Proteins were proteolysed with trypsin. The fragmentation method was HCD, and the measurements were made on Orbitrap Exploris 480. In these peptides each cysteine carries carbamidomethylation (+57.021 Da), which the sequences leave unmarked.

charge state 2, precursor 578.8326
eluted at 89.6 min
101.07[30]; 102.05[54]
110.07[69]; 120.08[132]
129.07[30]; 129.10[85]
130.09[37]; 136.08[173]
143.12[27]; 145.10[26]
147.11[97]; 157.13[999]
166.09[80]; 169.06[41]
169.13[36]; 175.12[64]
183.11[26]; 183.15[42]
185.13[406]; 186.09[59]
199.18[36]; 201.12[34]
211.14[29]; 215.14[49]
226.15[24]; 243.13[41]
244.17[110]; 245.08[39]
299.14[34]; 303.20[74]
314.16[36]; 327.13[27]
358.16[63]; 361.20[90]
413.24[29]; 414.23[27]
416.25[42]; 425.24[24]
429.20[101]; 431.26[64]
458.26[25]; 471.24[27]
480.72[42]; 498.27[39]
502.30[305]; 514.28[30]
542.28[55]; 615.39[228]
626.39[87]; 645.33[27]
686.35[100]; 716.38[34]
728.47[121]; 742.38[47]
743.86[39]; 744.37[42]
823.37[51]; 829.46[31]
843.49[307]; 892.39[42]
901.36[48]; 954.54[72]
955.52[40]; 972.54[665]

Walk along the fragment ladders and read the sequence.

At charge 2+, a precursor m/z of 578.8326 gives a neutral mass of 1155.651 Da.

y series (read from the C-terminus; start 19.018, water plus a proton):
y1 147.11: +128.09 = K
y? 303.20: +156.09 = maybe R, or G + V; order not shown
y? 431.26: +128.06 = Q
y? 502.30: +71.04 = A
y? 615.39: +113.09 = L/I
y? 728.47: +113.08 = L/I
y? 843.49: +115.02 = D
y? 972.54: +129.05 = E
Last y -> MH+ (whole peptide): 184.12 = maybe A + L/I; order not shown

b ladder from the N-terminus, baseline proton = 1.007:
b2 185.13: +184.12 = maybe A + L/I; order not shown
b4 429.20: +244.07 = maybe D + E, or M(+15.99) + P; order not shown
b5 542.28: +113.08 = L/I

These steps get as far as [184.12 Da]EDLLAQ[156.09 Da]K, leaving the gaps open. L stands for leucine or isoleucine, which have the same mass.

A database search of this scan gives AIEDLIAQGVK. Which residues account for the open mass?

AI weighs 184.121, for the gap of 184.12.
GV weighs 156.090, for the gap of 156.09.
The whole peptide comes to 1155.650 Da, against 1155.651 measured.

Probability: 0.99
Fragment ions: Q immonium at 101.07; E immonium at 102.05; y1-H2O at 129.10; y1-NH3 at 130.09; y1 at 147.11; a2 at 157.13; b2 at 185.13; internal QG at 186.09; internal IE-CO at 215.14; internal IE at 243.13; internal ED at 245.08; y3 at 303.20; internal IED at 358.16; y8-H2O++ at 413.24; y4-NH3 at 414.23; b4 at 429.20; y4 at 431.26; internal IEDL at 471.24; y5 at 502.30; a5 at 514.28; b5 at 542.28; y6 at 615.39; y7 at 728.47; y8 at 843.49; y9-H2O at 954.54; y9-NH3 at 955.52; y9 at 972.54